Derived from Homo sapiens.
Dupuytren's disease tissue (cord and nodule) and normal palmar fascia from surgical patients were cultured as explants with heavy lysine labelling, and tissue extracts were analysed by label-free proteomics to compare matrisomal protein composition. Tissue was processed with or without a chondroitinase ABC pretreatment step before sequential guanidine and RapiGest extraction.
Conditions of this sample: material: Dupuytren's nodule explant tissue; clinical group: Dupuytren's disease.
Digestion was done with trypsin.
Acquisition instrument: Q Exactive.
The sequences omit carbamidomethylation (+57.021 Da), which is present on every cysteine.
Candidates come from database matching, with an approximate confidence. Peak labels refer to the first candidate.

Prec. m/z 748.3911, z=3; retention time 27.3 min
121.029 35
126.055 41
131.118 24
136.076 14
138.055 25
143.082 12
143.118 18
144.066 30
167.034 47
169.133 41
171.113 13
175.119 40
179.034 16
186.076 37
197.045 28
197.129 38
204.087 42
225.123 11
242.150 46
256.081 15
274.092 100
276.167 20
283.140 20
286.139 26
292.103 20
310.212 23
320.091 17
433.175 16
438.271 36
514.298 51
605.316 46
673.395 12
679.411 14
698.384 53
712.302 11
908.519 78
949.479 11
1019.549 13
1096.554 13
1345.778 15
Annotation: nothing assigned
Candidate: no peptide assigned
Neutral mass: 2242.151 Da